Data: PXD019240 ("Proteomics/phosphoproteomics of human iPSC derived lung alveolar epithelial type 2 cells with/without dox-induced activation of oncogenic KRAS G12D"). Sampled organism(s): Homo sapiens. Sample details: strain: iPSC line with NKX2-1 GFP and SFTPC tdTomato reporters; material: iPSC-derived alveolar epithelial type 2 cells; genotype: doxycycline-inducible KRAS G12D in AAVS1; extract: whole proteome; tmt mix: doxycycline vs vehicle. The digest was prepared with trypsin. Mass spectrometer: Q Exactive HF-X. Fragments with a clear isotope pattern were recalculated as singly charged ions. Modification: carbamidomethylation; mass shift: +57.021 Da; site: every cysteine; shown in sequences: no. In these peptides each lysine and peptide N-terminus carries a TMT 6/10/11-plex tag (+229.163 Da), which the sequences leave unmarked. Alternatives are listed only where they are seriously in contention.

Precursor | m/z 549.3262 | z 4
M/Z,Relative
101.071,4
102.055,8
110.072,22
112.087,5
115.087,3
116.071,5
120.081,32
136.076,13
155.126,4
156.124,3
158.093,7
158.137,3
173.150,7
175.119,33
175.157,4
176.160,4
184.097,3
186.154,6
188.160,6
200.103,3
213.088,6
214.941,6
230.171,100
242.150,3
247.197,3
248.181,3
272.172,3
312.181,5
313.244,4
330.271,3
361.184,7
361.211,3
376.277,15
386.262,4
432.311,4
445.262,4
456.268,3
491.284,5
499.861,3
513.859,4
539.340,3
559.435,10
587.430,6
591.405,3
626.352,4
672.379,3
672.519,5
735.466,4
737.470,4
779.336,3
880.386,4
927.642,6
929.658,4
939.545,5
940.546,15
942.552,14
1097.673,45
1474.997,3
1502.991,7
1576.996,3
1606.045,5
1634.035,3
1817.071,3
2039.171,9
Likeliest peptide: KISGLKTSMAEGER - 0.99
Calculated monoisotopic mass: 2193.2760 Da | Error: -0.1 ppm | Bonds covered: 7 of 13 | Protein match: DNA-directed RNA polymerases I and III subunit RPAC2 (POLR1D, P0DPB6) | Neutral mass: 2193.276 Da | Order taken from the database: I2-K6, A10-E11, G12-E13
Assignments:
- 102.055: E immonium
- 112.087: R-NH3 immonium
- 158.093: y1-NH3
- 175.119: y1
- 230.171: intact tag
- 361.184: y3
- 559.435: a1
- 587.430: b1
- 672.519: a2
- 779.336: y7
- 880.386: y8
- 1474.997: a8
- 1502.991: b8
- 1606.045: a9
- 1634.035: b9
- 1817.071: b11-NH3